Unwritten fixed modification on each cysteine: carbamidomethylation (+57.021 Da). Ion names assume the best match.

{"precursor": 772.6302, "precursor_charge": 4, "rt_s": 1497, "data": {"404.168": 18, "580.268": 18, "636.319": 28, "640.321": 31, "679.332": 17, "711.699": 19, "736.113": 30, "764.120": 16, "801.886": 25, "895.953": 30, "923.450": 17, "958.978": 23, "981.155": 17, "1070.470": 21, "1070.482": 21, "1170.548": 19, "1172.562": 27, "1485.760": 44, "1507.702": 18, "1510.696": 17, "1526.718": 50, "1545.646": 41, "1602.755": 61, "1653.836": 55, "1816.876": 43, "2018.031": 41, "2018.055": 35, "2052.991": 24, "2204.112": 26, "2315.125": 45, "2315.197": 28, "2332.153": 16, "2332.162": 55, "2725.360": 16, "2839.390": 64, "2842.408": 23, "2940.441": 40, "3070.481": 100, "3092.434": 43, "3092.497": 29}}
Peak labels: 2839.390 [y(25)], 1602.755 [y(14)], 1653.836 [b(15)], 2332.162 [b(21)], 2315.125 [b(21)-NH3], 1485.760 [b(13)], 1816.876 [y(16)], 2940.441 [y(26)], 2018.055 [b(18)], 640.321 [b(17)^3+], 895.953 [b(16)^2+], 636.319 [b(11)^2+], 1172.562 [b(10)], 801.886 [y(14)^2+], 2052.991 [y(18)], 1070.482 [y(9)], 981.155 [b(26)^3+]
Proposed peptide: FTDTKGKEQHVTIPAHQVNAEFFEEGK
Estimated confidence: 90%
Modified residues: none | Calculated monoisotopic mass: 3086.5098 Da | Precursor mass error: -5.8 ppm | Share of listed intensity explained: 50% | Backbone bonds with an ion: 12 of 26 | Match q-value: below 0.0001 | Protein: Glutamine synthetase (glnA, P0A9C7) | Position in protein: 22-48 | Measured neutral mass: 3086.492 Da | Residues whose order the peaks leave open: D3-Q9, T12-I13, P14-A15, N19-E21, F22-G26

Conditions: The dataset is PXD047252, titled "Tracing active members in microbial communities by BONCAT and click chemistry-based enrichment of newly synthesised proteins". The study's record names Saccharomyces cerevisiae and Escherichia coli str. K-12 substr. W3110. The sample: extract: newly synthesised protein eluate (amino acid-blocked streptavidin beads). Proteolysis: trypsin. Acquisition instrument: Bruker Daltonics timsTOF series.